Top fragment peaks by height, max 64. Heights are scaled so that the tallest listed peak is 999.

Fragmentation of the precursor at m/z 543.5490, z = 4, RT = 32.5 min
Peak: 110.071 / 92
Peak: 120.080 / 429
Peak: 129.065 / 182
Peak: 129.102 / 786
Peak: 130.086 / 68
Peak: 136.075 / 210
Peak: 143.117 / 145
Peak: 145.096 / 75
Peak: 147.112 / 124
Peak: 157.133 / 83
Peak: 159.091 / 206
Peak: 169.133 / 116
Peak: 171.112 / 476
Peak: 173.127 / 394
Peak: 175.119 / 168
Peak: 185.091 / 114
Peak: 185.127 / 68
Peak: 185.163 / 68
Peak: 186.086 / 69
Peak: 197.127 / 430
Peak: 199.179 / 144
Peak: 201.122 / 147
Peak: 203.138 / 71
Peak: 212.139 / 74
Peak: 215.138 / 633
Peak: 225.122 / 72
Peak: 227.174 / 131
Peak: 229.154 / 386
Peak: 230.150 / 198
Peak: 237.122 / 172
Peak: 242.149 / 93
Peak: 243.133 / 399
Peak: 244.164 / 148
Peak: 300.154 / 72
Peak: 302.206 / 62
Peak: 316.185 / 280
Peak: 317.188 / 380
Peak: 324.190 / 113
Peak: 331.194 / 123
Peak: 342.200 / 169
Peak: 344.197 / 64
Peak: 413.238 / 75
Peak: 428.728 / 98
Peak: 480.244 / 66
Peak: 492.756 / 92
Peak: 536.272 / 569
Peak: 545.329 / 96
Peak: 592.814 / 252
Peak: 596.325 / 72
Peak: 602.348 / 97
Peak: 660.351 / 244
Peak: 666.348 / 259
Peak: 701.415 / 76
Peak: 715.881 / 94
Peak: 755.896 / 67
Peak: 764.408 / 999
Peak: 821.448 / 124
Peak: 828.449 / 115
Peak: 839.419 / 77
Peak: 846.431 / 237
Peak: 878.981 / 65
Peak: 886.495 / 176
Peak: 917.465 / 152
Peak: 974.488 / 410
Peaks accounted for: Imm-F = 120.08; Imm-W = 159.09; y1 = 175.12; a2 = 215.14; b2-H2O = 225.12; b2 = 243.13; int PVF = 344.20; y7(2+) = 428.73; y8(2+) = 492.76; y9(2+) = 536.27; y10(2+) = 592.81; y5-NH3 = 596.33; y11(2+) = 666.35; y12(2+) = 715.88; y13-NH3(2+) = 755.90; y13(2+) = 764.41; y14(2+) = 828.45; y7-NH3 = 839.42; y15(2+) = 878.98
Plausible peptides:
- EIATTKPVFISQGWGPQRR: 0.99
PTMs: none | Elemental formula: C98H155N29O27 | Theoretical neutral mass: 2170.1647 Da | Matched intensity: 37% | Cleavages seen: 11 of 18 | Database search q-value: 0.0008 | Observed mass: 2170.167 Da
Probably co-isolated: LGAWDTLSPK, 2+, precursor 544.29. Ions: y1 = 147.11; b2 = 171.11; b3 = 242.15; y2 = 244.16; y3 = 331.19; y5 = 545.33; y6 = 660.35; y7 = 846.43; y8 = 917.47; y9 = 974.49

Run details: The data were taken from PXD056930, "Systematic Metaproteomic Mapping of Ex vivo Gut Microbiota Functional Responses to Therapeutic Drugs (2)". Digested with trypsin. Tandem mass spectra were obtained on Orbitrap Exploris 480 by means of HCD fragmentation.